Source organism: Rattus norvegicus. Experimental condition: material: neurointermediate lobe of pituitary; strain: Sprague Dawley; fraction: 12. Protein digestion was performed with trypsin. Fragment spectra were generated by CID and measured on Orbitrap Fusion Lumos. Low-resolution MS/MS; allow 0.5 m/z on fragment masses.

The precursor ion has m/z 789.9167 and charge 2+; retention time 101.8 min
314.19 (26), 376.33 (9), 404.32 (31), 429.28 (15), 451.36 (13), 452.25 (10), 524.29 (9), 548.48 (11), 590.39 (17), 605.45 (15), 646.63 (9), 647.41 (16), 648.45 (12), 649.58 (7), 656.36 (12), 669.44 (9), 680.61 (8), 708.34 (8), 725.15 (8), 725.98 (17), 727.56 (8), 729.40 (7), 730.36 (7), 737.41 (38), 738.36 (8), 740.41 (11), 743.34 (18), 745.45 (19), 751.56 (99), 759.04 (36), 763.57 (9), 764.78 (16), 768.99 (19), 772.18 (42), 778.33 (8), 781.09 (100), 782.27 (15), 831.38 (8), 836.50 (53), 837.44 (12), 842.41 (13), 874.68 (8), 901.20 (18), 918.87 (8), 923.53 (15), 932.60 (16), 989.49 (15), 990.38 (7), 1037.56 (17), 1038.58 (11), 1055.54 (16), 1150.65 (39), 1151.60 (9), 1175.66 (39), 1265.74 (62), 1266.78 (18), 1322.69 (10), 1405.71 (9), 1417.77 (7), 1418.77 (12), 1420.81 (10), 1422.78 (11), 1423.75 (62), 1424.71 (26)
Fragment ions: y(3) +GTH = 314.19 | y(4) +D = 429.28 | y(6) +NI = 656.36 | y(7) +S = 743.34 | y(8) +V = 842.41 | y(9) +F = 989.49 | y(10) +W = 1175.66 | b(1) +(tmtpro)-V = 404.32 | b(2) +W = 590.39 | b(3) +F = 737.41 | b(4) +V = 836.50 | b(5) +S = 923.53 | b(6) +N = 1037.56 | b(7) +I = 1150.65 | b(8) +D = 1265.74 | b(9) +G = 1322.69 | b(10) +T = 1423.75 | y(5)-H2O = 524.29 | b(10)-H2O = 1405.71 | a(1) = 376.33 | p-H2O^2 = 781.09 | b(3)+i = 738.36 | b(4)+i = 837.44 | y(9)+i = 990.38 | b(6)+i = 1038.58 | b(7)+i = 1151.60 | b(8)+i = 1266.78 | b(10)+i = 1424.71
Suggested sequence: (tmtpro)-VWFVSNIDGTH (confidence 99%)
Modifications: a TMTpro tag on the N-terminus
Molecular formula: C67[13C]7H108N16[15N]2O20
Theoretical neutral mass: 1577.8163 Da
Precursor error: +1.6 ppm
Explained intensity: 56%
Backbone bonds with an ion: 10 of 10
Cleavage: one end was not made by the enzyme
Stretches of unproven order: none